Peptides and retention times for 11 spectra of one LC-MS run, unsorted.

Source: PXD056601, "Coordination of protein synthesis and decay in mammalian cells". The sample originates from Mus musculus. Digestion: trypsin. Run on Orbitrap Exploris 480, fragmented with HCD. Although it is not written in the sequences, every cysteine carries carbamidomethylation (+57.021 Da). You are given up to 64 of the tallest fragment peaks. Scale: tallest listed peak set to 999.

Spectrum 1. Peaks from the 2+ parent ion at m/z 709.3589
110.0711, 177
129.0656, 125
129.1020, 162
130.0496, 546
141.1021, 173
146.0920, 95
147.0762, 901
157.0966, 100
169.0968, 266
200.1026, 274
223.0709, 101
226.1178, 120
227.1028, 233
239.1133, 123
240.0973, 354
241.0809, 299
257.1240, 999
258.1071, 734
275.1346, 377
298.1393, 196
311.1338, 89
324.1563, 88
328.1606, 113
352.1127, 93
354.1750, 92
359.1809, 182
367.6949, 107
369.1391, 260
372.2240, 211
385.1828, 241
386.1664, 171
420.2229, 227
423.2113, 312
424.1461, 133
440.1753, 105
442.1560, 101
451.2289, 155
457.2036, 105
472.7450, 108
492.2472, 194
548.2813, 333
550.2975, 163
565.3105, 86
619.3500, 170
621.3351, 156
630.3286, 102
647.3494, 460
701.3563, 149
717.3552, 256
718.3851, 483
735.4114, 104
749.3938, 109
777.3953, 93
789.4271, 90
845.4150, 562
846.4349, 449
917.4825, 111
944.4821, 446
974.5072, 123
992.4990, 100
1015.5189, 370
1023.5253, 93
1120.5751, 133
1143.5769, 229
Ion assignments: {"147.0762": "y1", "275.1346": "y2", "701.3563": "y6", "1023.5253": "y9", "1120.5751": "y10", "169.0968": "b2", "298.1393": "b3", "492.2472": "b5", "717.3552": "b7", "845.4150": "b8", "944.4821": "b9", "1015.5189": "b10", "1143.5769": "b11", "129.0656": "y1-H2O", "130.0496": "y1-NH3", "257.1240": "y2-H2O", "258.1071": "y2-NH3", "385.1828": "y3-H2O", "386.1664": "y3-NH3", "457.2036": "y4-NH3", "141.1021": "a2", "324.1563": "int. PEP", "328.1606": "int. AQQ", "354.1750": "int. PQQ", "420.2229": "int. PPPQ", "451.2289": "int. PPQQ", "548.2813": "int. PPPQQ", "550.2975": "int. PPQQV", "621.3351": "int. PPQQVA", "647.3494": "int. PPPQQV"}
Match: APEPPPQQVAQQQ [99%]
Retention time: 58.1 min

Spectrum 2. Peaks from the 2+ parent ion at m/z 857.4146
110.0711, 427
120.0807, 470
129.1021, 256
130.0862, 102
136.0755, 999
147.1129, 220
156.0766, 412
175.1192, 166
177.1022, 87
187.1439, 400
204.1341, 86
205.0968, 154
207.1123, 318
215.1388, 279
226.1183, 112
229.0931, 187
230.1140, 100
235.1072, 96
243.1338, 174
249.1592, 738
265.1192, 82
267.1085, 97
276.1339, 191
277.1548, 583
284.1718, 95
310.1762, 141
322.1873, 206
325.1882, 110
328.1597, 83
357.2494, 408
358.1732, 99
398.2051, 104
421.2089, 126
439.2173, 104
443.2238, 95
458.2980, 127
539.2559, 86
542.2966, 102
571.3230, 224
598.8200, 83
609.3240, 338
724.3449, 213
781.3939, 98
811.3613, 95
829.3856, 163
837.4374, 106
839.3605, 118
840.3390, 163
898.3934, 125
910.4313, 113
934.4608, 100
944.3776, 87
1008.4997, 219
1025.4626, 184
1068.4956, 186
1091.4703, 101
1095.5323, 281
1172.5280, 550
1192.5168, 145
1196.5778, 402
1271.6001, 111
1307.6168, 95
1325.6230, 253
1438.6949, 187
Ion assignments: {"147.1129": "y1", "357.2494": "y3", "458.2980": "y4", "781.3939": "y6", "910.4313": "y7", "1025.4626": "y8", "1172.5280": "y9", "1271.6001": "y10", "215.1388": "b2", "443.2238": "b4", "542.2966": "b5", "129.1021": "y1-H2O", "130.0862": "y1-NH3", "187.1439": "a2", "328.1597": "int. NNV", "120.0807": "Imm-F", "136.0755": "Imm-Y"}
Match: TLNNVFDECYTPLK [99%]
Retention time: 103.1 min

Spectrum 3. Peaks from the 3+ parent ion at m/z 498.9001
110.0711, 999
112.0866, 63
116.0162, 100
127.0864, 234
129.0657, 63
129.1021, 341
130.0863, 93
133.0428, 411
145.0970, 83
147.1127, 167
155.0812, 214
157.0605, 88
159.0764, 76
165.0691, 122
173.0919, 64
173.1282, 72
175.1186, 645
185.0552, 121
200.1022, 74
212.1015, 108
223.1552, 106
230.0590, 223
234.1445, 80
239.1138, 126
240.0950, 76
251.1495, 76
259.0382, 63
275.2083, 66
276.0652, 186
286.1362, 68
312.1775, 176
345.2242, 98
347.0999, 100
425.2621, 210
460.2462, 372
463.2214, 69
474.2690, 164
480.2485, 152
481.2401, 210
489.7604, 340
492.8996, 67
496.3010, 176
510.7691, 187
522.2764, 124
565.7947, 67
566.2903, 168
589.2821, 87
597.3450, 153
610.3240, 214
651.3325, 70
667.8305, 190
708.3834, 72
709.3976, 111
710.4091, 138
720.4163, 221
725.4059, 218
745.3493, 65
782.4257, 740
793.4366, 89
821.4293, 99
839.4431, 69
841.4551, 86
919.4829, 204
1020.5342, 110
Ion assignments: {"175.1186": "y1", "312.1775": "y2", "425.2621": "y3", "496.3010": "y4", "597.3450": "y5", "725.4059": "y7", "782.4257": "y8", "919.4829": "y9", "460.2462": "y9^2", "1020.5342": "y10", "510.7691": "y10^2", "610.3240": "y12^2", "667.8305": "y13^2", "276.0652": "b2", "347.0999": "b3", "708.3834": "y7-NH3", "565.7947": "y11-H2O^2", "566.2903": "y11-NH3^2", "133.0428": "a1", "492.8996": "precursor-H2O^3", "129.0657": "int. GA", "145.0970": "int. AT-CO", "155.0812": "int. AT-H2O", "173.0919": "int. AT", "200.1022": "int. AQ", "239.1138": "int. TH", "110.0711": "Imm-H", "112.0866": "Imm-R-NH3"}
Match: CDAQTHGGATALHR [99%]
Likely interfering peptide: HLRDEGLR, 2+, precursor 498.27. Ions: b2 251.1495, y3 345.2242, y4 474.2690, b4 522.2764, b7 821.4293
Retention time: 37.6 min

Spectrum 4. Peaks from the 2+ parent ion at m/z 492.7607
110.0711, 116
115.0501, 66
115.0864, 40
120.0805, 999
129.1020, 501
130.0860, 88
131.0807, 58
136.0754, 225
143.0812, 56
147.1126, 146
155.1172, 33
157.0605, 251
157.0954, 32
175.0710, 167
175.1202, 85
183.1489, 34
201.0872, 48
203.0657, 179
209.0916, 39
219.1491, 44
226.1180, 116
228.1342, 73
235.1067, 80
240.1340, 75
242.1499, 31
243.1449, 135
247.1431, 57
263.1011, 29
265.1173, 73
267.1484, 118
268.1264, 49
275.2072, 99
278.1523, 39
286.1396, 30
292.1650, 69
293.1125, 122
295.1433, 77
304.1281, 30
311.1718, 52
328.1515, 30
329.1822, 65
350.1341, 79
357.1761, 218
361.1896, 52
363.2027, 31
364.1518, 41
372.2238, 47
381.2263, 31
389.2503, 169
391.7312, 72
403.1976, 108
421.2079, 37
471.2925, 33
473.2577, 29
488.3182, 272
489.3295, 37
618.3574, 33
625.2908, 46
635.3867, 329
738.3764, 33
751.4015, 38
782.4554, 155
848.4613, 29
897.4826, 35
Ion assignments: {"147.1126": "y1", "275.2072": "y2", "389.2503": "y3", "488.3182": "y4", "635.3867": "y5", "782.4554": "y6", "391.7312": "y6^2", "897.4826": "y7", "203.0657": "b2", "350.1341": "b3", "129.1020": "y1-H2O", "130.0860": "y1-NH3", "372.2238": "y3-NH3", "471.2925": "y4-NH3", "618.3574": "y5-NH3", "175.0710": "a2", "219.1491": "int. FV-CO", "235.1067": "int. DF-CO", "243.1449": "int. NK", "247.1431": "int. FV", "263.1011": "int. DF", "267.1484": "int. FF-CO", "295.1433": "int. FF", "361.1896": "int. FVN", "120.0805": "Imm-F"}
Match: SDFFVNKK [99%]
Retention time: 52.9 min

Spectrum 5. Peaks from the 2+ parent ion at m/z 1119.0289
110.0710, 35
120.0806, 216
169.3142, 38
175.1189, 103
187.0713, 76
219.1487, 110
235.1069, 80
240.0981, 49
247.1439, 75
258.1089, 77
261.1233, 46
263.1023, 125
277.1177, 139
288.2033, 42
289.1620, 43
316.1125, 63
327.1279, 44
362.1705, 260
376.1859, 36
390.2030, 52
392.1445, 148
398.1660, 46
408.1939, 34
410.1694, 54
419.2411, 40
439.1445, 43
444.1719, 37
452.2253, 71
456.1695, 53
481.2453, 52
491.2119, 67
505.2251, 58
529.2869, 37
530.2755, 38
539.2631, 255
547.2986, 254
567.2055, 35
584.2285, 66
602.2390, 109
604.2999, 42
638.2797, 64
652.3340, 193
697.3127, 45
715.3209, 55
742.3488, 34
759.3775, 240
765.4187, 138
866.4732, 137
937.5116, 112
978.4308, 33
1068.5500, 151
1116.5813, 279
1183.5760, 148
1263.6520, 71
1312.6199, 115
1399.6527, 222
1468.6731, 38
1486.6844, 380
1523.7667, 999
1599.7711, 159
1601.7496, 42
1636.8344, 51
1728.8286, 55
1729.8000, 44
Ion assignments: {"175.1189": "y1", "289.1620": "y2", "452.2253": "y3", "765.4187": "y6", "866.4732": "y7", "937.5116": "y8", "1068.5500": "y9", "1183.5760": "y10", "1312.6199": "y11", "1399.6527": "y12", "1486.6844": "y13", "1599.7711": "y14", "247.1439": "b2", "362.1705": "b3", "638.2797": "b5", "1468.6731": "y13-H2O", "219.1487": "a2", "235.1069": "int. FD-CO", "263.1023": "int. FD", "277.1177": "int. FE", "390.2030": "int. FEL", "392.1445": "int. DFE", "410.1694": "int. FDF", "120.0806": "Imm-F"}
Match: VFDFELSSEDMATLLSYNR [99%]
Retention time: 129.6 min

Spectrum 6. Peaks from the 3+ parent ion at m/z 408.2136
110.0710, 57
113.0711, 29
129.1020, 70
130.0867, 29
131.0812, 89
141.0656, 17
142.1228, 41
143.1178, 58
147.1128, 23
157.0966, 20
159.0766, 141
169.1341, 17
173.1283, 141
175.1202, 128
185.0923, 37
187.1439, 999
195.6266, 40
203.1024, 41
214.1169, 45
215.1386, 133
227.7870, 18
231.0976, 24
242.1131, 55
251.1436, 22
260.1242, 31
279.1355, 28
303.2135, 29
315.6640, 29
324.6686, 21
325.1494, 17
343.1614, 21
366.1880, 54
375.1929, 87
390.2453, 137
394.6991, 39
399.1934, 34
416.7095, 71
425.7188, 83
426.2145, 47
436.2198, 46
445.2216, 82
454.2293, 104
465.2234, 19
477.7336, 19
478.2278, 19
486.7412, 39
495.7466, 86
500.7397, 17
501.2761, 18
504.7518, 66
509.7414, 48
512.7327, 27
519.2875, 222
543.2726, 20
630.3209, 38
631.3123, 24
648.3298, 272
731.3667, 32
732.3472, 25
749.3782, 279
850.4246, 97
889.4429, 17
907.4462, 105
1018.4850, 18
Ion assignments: {"175.1202": "y1", "303.2135": "y2", "390.2453": "y3", "195.6266": "y3^2", "519.2875": "y4", "648.3298": "y5", "324.6686": "y5^2", "749.3782": "y6", "375.1929": "y6^2", "850.4246": "y7", "425.7188": "y7^2", "907.4462": "y8", "454.2293": "y8^2", "504.7518": "y9^2", "215.1386": "b2", "501.2761": "y4-H2O", "251.1436": "y4-H2O^2", "630.3209": "y5-H2O", "315.6640": "y5-H2O^2", "731.3667": "y6-H2O", "732.3472": "y6-NH3", "366.1880": "y6-H2O^2", "416.7095": "y7-H2O^2", "889.4429": "y8-H2O", "445.2216": "y8-H2O^2", "495.7466": "y9-H2O^2", "187.1439": "a2", "131.0812": "int. TG-CO", "141.0656": "int. TG-H2O", "159.0766": "int. TG", "185.0923": "int. TT-H2O", "203.1024": "int. TT", "231.0976": "int. TE", "242.1131": "int. TGT-H2O", "260.1242": "int. TGT"}
Match: TLTGTTEESKR [99%]
Retention time: 36.5 min

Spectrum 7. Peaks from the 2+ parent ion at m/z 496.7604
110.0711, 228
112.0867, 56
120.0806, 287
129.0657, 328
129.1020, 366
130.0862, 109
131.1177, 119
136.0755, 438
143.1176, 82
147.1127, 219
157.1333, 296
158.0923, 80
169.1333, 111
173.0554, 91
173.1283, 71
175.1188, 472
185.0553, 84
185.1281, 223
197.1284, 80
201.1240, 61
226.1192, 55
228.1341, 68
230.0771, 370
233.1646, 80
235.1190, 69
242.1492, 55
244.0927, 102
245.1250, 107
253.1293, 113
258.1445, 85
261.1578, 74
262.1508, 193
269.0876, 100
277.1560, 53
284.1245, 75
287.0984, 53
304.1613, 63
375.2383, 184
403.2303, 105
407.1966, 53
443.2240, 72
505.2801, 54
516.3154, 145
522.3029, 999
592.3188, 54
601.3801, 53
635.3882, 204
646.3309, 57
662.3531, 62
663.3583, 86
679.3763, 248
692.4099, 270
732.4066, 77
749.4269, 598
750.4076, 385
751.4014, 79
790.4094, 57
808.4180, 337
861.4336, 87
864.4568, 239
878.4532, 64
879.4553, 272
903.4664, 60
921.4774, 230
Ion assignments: {"175.1188": "y1", "262.1508": "y2", "375.2383": "y3", "522.3029": "y4", "635.3882": "y5", "692.4099": "y6", "749.4269": "y7", "864.4568": "y8", "921.4774": "y9", "129.0657": "b2", "244.0927": "b3", "158.0923": "y1-NH3", "245.1250": "y2-NH3", "505.2801": "y4-NH3", "732.4066": "y7-NH3", "903.4664": "y9-H2O", "173.0554": "int. GD", "173.1283": "int. IS-CO", "201.1240": "int. IS", "228.1341": "int. GGI", "230.0771": "int. GDG", "233.1646": "int. IF-CO", "261.1578": "int. IF", "287.0984": "int. GDGG", "112.0867": "Imm-R-NH3", "120.0806": "Imm-F"}
Match: AGDGGIFISR [99%]
Retention time: 72.9 min

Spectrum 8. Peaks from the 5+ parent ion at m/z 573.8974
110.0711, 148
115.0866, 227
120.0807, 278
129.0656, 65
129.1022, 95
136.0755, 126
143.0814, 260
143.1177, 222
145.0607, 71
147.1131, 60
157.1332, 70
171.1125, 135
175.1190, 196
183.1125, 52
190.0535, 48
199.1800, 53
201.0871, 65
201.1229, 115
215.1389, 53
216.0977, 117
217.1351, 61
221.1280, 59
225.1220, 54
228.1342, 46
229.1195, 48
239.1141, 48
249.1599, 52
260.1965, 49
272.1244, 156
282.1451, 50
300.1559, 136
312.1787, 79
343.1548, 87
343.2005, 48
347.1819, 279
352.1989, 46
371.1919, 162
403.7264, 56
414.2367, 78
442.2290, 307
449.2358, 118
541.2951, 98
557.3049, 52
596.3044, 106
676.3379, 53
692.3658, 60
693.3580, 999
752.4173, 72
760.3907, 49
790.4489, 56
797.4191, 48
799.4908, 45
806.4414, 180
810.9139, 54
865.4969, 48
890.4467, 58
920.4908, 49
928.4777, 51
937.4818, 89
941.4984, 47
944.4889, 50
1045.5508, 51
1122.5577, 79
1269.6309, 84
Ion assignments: {"175.1190": "y1", "312.1787": "y2", "449.2358": "y3", "225.1220": "y3^2", "596.3044": "y4", "693.3580": "y5", "347.1819": "y5^2", "806.4414": "y6", "403.7264": "y6^2", "937.4818": "y7", "1122.5577": "y9", "1269.6309": "y10", "760.3907": "y12^2", "810.9139": "y13^2", "143.0814": "b2", "272.1244": "b3", "371.1919": "b4", "442.2290": "b5", "541.2951": "b6", "115.0866": "a2", "414.2367": "a5", "129.0656": "int. GA", "143.1177": "int. VA-CO", "145.0607": "int. SG", "171.1125": "int. VA", "201.0871": "int. AE", "201.1229": "int. EV-CO", "215.1389": "int. IT", "216.0977": "int. QS", "228.1342": "int. VQ", "229.1195": "int. EV", "239.1141": "int. TH", "282.1451": "int. AEV-H2O", "300.1559": "int. AEV", "352.1989": "int. ITH", "110.0711": "Imm-H", "120.0807": "Imm-F"}
Match: AAEVAVQSGATFITHLFNAMLPFHHR [99%]
Retention time: 131.9 min

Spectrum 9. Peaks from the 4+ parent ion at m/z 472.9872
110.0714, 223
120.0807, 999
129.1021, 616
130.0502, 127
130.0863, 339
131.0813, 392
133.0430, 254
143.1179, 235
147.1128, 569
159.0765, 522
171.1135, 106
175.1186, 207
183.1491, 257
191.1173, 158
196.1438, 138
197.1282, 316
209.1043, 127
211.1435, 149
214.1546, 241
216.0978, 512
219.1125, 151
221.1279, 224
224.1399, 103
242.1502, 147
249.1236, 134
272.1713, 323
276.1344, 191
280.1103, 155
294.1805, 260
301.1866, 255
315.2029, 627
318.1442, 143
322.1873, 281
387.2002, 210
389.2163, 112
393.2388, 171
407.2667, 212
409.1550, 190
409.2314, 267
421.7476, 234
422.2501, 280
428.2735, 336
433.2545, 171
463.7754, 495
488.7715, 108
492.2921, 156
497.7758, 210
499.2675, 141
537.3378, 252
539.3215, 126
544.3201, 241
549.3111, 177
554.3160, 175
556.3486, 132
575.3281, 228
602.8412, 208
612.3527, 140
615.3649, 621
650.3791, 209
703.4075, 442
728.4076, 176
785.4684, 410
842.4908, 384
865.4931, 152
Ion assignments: {"175.1186": "y1", "272.1713": "y2", "409.2314": "y3", "865.4931": "y7", "433.2545": "y7^2", "497.7758": "y8^2", "554.3160": "y9^2", "602.8412": "y10^2", "249.1236": "b2", "409.1550": "b3", "488.7715": "y8-H2O^2", "221.1279": "a2", "110.0714": "Imm-H", "120.0807": "Imm-F", "133.0430": "Imm-C(cam)"}
Match: TFCFEPLESQIKHPR [99%]
Retention time: 88.1 min

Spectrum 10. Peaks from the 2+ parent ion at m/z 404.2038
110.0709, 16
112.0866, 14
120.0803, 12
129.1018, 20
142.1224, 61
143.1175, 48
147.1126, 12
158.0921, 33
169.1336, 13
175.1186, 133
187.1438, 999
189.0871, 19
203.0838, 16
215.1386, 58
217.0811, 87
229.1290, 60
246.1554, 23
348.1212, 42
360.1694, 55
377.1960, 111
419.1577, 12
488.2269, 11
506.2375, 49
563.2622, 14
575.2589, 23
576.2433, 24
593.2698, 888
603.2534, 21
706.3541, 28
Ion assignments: {"175.1186": "y1", "246.1554": "y2", "377.1960": "y3", "506.2375": "y4", "593.2698": "y5", "706.3541": "y6", "215.1386": "b2", "158.0921": "y1-NH3", "229.1290": "y2-NH3", "360.1694": "y3-NH3", "488.2269": "y4-H2O", "575.2589": "y5-H2O", "576.2433": "y5-NH3", "187.1438": "a2", "189.0871": "int. SE-CO", "203.0838": "int. MA", "217.0811": "int. SE", "348.1212": "int. SEM", "419.1577": "int. SEMA", "112.0866": "Imm-R-NH3"}
Match: TISEMAR [99%]
Retention time: 45.8 min

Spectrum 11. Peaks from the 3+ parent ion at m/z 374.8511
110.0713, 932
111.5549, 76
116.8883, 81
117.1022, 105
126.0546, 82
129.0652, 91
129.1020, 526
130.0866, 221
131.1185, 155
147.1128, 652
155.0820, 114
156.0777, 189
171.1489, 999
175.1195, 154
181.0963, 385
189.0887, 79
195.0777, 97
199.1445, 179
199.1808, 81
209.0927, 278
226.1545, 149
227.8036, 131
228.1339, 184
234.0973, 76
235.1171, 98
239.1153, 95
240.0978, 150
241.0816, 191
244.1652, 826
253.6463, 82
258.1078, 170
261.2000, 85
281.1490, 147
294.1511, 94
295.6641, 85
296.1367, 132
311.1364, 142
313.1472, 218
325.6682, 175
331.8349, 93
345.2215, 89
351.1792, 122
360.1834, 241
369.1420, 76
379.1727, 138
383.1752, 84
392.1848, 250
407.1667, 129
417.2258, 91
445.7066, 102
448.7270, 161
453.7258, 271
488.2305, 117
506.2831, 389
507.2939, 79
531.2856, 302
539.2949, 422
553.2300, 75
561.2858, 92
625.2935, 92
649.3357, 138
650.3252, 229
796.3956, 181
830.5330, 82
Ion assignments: {"147.1128": "y1", "294.1511": "y2", "488.2305": "y4", "625.2935": "y5", "313.1472": "y5^2", "392.1848": "y7^2", "448.7270": "y8^2", "129.1020": "y1-H2O", "130.0866": "y1-NH3", "281.1490": "y5-CH4SO^2", "360.1834": "y7-CH4SO^2", "383.1752": "y7-H2O^2", "209.0927": "b2-H2O", "296.1367": "int. GTH", "110.0713": "Imm-H"}
Match: EPLGTHGHM[Oxidation]K [98%]
Retention time: 31.2 min